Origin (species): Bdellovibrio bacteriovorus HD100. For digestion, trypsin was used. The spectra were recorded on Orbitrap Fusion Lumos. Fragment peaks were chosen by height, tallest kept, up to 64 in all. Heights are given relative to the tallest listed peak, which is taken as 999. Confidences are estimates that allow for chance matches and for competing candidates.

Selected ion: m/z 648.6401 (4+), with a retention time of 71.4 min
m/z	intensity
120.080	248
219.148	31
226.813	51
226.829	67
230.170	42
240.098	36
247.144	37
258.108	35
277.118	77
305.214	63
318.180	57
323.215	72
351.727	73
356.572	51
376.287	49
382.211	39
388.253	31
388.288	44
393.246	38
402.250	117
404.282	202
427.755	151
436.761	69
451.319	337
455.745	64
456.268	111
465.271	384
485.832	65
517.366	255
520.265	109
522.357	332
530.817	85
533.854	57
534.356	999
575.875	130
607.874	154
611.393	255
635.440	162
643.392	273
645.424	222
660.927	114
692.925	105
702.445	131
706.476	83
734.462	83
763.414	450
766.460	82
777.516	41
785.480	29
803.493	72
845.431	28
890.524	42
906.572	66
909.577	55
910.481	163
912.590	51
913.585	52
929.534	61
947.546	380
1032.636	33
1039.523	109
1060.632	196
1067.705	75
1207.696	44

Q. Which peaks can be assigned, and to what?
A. [(451.32, "y1 +K(+304.21)"), (485.83, "y3(2+) +SK(+304.21)"), (1067.71, "y4 +P"), (534.36, "y4(2+)"), (356.57, "y4(3+)"), (607.87, "y5(2+) +M(+15.99)"), (643.39, "y6(2+) +A"), (692.93, "y7(2+) +V"), (766.46, "y8(2+) +F"), (404.28, "b1 +(+304.21)-V"), (517.37, "b2 +I"), (645.42, "b3 +Q"), (702.45, "b4 +G"), (803.49, "b5 +T"), (890.52, "b6 +S"), (947.55, "b7 +G"), (1060.63, "b8 +L"), (1207.70, "b9 +F"), (575.88, "y5-CH4SO(2+)"), (611.39, "y6-CH4SO(2+)"), (660.93, "y7-CH4SO(2+)"), (734.46, "y8-CH4SO(2+)"), (785.48, "b5-H2O"), (929.53, "b7-H2O"), (376.29, "a1"), (1032.64, "a8"), (219.15, "internal FV-CO"), (247.14, "internal FV"), (318.18, "internal GLF"), (120.08, "imm F"), (305.21, "cleaved tag")]

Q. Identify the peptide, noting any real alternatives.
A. (+304.21)-VIQGTSGLFVAM(+15.99)PSK(+304.21)K(+304.21)
Probability correct: 99%
Runners-up: none close
Likely also present: (+304.21)-ESLEFEQAALAK(+304.21) [z=3] - y2 522.36, y3 635.44, y4 706.48, b4 763.41, y5 777.52, b5 910.48, b6 1039.52